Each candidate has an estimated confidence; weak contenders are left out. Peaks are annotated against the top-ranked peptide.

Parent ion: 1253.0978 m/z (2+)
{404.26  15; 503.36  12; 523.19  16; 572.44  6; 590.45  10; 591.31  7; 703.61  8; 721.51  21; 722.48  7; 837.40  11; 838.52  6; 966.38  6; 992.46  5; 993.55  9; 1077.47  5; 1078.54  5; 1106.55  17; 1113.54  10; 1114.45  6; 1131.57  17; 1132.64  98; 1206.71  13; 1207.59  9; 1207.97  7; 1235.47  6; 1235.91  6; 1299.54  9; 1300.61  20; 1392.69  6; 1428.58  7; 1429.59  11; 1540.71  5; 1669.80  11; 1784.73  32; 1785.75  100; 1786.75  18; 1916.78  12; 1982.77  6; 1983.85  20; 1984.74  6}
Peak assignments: b1+ 404.26; b2+ 503.36; y4+ 523.19; b3-H2O+ 572.44; b3+ 590.45; b4-H2O+ 703.61; b4+ 721.51; b4+ 13C 722.48; y7+ 837.40; y7+ 13C 838.52; y8+ 966.38; b7+ 1077.47; b7+ 13C 1078.54; y9+ 1113.54; y9+ 13C 1114.45; b8+ 1206.71; b8+ 13C 1207.59; y10+ 1299.54; b9+ 1392.69; y11+ 1428.58; y13-H2O+ 1669.80; y14+ 1784.73; b14+ 1982.77
Peptide: (+304.21)-VVSMPC(+57.02)VEWFEAQDQGYR
Reliability: near certain, 99%
Calculated mass: 2504.1789 Da; Precursor mass error: +0.9 ppm; Intensity explained: 39%; Bonds covered: 10 of 17; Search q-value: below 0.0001

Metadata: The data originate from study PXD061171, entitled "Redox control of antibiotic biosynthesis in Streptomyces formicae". The sample material stems from Streptomyces formicae. Recorded for this sample: material: whole-cell biomass; medium: SFM agar; time: 5 days growth. enzyme=trypsin. Fragmentation by CID; spectra measured on Orbitrap Eclipse. Fragment tolerance: 0.5 m/z.